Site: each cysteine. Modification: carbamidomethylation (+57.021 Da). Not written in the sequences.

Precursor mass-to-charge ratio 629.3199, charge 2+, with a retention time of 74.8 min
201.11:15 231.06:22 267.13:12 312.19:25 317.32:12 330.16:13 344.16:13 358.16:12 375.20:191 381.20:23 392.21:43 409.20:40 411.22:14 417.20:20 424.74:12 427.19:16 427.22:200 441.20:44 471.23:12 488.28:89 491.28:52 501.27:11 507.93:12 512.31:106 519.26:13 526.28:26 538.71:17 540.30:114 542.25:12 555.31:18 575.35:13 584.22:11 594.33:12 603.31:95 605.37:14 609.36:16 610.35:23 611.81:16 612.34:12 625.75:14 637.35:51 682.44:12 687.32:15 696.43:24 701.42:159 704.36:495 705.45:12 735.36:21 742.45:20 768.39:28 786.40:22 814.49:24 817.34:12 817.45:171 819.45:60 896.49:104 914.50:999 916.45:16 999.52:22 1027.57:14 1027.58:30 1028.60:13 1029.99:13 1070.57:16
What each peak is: 231.06 b2 | 312.19 PIT internal | 375.20 y3 | 427.22 PITD internal | 441.20 b4 | 488.28 y4 | 540.30 PITDL internal | 603.31 y5 | 637.35 PITDLP internal | 704.36 y6 | 817.45 y7 | 896.49 y8-18 | 914.50 y8 | 1027.58 y9
Candidates:
1. DDLPITDLPMK [99%]
Modifications: none | Theoretical neutral mass: 1256.6322 Da | Bonds covered: 7 of 10 | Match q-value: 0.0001 | Precursor neutral mass: 1256.625 Da | Residues the ladder does not order: P9-K11

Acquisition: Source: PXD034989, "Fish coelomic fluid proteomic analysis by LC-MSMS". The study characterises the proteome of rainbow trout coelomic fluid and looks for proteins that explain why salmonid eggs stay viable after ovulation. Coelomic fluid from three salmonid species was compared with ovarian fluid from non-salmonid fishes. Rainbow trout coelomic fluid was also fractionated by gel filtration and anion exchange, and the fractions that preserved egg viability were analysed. The digestion used trypsin. Source instrument: timsTOF Pro.